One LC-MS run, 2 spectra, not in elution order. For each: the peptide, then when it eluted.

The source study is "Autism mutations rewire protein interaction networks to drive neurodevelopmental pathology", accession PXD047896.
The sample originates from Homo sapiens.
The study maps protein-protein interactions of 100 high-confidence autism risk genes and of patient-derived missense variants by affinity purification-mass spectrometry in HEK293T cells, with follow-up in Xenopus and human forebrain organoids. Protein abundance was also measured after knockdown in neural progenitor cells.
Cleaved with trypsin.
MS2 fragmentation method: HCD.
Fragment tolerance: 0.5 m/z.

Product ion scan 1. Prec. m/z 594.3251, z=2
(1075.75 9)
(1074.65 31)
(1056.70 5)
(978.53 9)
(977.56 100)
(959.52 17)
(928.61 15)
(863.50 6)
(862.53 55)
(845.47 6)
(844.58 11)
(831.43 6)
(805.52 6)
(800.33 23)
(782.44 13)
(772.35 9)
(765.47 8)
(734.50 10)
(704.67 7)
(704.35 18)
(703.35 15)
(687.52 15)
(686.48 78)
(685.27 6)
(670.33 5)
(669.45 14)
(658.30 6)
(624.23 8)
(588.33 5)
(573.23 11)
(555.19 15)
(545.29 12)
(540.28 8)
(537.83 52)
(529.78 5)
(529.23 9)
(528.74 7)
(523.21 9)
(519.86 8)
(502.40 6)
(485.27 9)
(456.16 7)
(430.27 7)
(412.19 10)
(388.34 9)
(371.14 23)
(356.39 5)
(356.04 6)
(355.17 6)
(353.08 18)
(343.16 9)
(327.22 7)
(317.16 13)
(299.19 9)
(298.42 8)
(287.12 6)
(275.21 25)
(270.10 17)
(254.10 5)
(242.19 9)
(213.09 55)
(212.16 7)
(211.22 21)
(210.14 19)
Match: LPDGTW(ox)NLKK [0.90]
Explained peaks: y2 275.21 | y3 388.34 | y4 502.40 | y5 704.35 | y6 805.52 | y7 862.53 | y8 977.56 | y9 1074.65 | y9++ 537.83 | b2 211.22 | b6 686.48 | b7 800.33 | y4-NH3 485.27 | y8-H2O 959.52 | y9-H2O 1056.70 | b7-H2O 782.44 | a4 355.17 | a6 658.30 | b6 iso1 687.52 | y7 iso1 863.50 | y8 iso1 978.53 | y9 iso1 1075.75
Eluted at 21.2 min

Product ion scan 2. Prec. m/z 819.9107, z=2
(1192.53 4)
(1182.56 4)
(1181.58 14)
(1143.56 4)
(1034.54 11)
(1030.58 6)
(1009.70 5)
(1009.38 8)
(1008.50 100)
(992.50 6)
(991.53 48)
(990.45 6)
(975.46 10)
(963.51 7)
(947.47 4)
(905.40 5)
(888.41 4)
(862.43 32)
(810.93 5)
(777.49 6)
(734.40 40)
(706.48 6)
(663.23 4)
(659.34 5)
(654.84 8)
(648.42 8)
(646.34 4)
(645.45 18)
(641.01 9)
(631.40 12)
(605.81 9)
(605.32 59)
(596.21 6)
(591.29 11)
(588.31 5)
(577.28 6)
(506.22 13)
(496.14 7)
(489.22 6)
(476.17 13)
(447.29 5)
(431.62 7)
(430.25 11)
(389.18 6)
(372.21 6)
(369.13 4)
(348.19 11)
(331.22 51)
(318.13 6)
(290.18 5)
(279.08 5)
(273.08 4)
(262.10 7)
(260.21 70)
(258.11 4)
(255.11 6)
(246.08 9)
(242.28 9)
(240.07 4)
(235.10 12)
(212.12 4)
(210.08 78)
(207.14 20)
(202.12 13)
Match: AYDRVEQEW(diox)VAIK [0.90]
Explained peaks: y2 260.21 | y3 331.22 | y4 430.25 | y5 648.42 | y6 777.49 | y6++ 389.18 | y7 905.40 | y8 1034.54 | y10++ 645.45 | b2 235.10 | b4 506.22 | b5 605.32 | b6 734.40 | b7 862.43 | b8 991.53 | b10++ 654.84 | y2-H2O 242.28 | y5-NH3 631.40 | y7-NH3 888.41 | b4-NH3 489.22 | b5-NH3 588.31 | b9-NH3 1192.53 | a2 207.14 | a5 577.28 | a8 963.51 | a9 1181.58 | precursor-H2O++ 810.93 | b8 iso1 992.50
Eluted at 32.2 min